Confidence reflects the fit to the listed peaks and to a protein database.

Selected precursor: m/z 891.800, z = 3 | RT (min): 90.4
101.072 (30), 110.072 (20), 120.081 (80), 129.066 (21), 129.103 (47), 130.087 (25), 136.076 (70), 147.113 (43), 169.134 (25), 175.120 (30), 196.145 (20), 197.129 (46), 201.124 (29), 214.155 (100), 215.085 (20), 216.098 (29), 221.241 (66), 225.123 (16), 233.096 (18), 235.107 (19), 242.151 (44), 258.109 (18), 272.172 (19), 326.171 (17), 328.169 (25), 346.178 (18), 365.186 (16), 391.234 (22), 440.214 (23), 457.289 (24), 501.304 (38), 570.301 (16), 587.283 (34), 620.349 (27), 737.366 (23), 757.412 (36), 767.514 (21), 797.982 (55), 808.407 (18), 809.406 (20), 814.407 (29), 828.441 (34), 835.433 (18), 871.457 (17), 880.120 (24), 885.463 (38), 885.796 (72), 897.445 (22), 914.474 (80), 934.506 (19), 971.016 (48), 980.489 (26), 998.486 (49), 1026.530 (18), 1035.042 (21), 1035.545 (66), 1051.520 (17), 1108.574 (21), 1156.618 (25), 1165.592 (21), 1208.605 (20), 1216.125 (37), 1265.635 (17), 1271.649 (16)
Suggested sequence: QITNFQLSIENLDQSLAHYGRPK via the M+1 peak (confidence 0.90)
Molecular formula: C118H186N34O37
Bond coverage: 13 of 22
From protein: Proto-oncogene vav (VAV1, P15498)
Location: 382-404
Order taken from the database: Q1-I2, N4-F5, S8-I9, E10-L12, Q14-L16, G20-P22
Matched peaks: a1 101.07, imm H 110.07, imm F 120.08, y1-H2O 129.10, y1-NH3 130.09, imm Y 136.08, y1 147.11, internal-LS 201.12, a2 214.16, internal-TN 216.10, b2-NH3 225.12, b2 242.15, b3-NH3 326.17, b4-NH3 440.21, y4 457.29, y10-NH3²⁺ 570.30, b5-NH3 587.28, y5 620.35, y6 757.41, y14²⁺ 814.41, y7 828.44, precursor-H2O³⁺ 885.46, precursor-NH3³⁺ 885.80, y16²⁺ 914.47, y17²⁺ 971.02, y18-NH3²⁺ 1026.53, y18²⁺ 1035.04, y18²⁺ isotope 1035.55, y10 1156.62, y20²⁺ 1165.59, y21²⁺ 1216.13, y11 1271.65

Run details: Biological source: Homo sapiens. Recorded for this sample: material: kidney tissue; method: LC-MS/MS, Q Exactive HF. Proteolytic enzyme: trypsin. Ion dissociation was performed by HCD.